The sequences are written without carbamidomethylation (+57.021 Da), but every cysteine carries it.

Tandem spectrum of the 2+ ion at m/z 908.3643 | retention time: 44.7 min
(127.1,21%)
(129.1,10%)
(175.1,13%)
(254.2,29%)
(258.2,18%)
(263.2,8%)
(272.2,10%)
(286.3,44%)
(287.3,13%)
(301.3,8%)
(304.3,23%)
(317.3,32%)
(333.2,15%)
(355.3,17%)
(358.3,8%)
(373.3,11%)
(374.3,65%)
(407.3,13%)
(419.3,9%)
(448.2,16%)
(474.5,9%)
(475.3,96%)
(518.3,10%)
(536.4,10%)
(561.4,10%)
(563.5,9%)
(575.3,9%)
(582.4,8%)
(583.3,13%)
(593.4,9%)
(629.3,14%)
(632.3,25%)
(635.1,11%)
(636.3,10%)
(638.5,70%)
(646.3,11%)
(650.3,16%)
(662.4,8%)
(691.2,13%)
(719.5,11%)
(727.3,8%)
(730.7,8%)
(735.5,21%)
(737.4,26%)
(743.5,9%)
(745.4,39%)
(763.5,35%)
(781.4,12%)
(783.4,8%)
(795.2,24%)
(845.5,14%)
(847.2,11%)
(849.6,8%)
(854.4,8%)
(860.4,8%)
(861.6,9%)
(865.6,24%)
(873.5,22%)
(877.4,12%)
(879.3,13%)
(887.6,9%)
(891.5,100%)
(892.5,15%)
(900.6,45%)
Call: VWADM(ox)SGEAAM(ox)TDDER
Estimated probability: 90%
Modifications: oxidation on M5 and oxidation on M11 | Theoretical neutral mass: 1814.7087 Da | Precursor error: +2.9 ppm | Cleavages seen: 6 of 15 | Organism: Salmonella phage | Observed mass: 1814.714 Da
Peaks accounted for:
- 175.1: y1
- 258.2: a2
- 286.3: b2
- 304.3: y2
- 419.3: y3
- 730.7: y13²⁺
- 735.5: a7
- 745.4: b7-H2O
- 763.5: b7

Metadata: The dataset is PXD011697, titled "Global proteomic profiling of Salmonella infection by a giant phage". The sample derives from Salmonella phage SPN3US. Experimental condition: material: cells; medium: M9CA medium with glucose. Cleaved with trypsin. The data come from Orbitrap Fusion Lumos. Fragment m/z values are accurate only to about 0.5.